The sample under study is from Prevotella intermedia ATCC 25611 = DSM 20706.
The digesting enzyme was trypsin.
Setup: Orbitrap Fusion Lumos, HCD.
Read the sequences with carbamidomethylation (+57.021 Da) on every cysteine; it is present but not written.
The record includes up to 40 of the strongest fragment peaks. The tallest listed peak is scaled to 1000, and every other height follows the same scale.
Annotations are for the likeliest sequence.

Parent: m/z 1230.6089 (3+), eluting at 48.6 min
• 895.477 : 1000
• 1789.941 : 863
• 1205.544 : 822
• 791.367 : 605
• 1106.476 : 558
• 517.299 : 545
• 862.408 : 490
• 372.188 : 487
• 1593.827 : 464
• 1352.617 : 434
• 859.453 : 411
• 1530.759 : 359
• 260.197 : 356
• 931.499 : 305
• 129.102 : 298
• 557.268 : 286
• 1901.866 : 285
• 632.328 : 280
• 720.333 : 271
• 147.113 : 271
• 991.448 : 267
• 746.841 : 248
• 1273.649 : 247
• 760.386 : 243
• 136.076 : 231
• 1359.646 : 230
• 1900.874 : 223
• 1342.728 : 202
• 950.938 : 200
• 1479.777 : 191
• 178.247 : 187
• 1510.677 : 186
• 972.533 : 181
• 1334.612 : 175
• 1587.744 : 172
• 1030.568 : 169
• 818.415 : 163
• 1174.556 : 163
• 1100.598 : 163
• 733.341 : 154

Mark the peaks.
ion	m/z
y1 +K	147.113
y2 +I	260.197
y5 +GAE	517.299
y6 +D	632.328
y7 +Q	760.386
y8 +V	859.453
y9 +I	972.533
y10 +Q	1100.598
y12 +LE	1342.728
y13 +H	1479.777
y15 +GG	1593.827
y17 +PV	1789.941
y17(2+)	895.477
b4	372.188
b6 +GQ	557.268
b7 +Y	720.333
b8 +A	791.367
b9 +A	862.408
b10 +E	991.448
b11 +D	1106.476
b12 +V	1205.544
b13 +F	1352.617
b15 +GT	1510.677
b18 +YNL	1900.874
b18(2+)	950.938
b23(2+)	1174.556
b26(2+) +LEQ	1359.646
y1-H2O	129.102
b13-H2O	1334.612
b15-H2O(2+)	746.841
imm(Y)	136.076
b18 M+1	1901.866

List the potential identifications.
1) KGADGQYAAEDVFGTYNLPVGGHLEQIVQDGAEIK (very strong)

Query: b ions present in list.
b4, b6, b7, b8, b9, b10, b11, b12, b13, b15, b18, b23 and b26.

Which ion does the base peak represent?
Identity of m/z 895.477: y17(2+) - the last 17 residues (PVGGHLEQIVQDGAEIK), charge 2+.

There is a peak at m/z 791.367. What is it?
Ion b8 is the peak at m/z 791.367: the first 8 residues (KGADGQYA), charge 1+.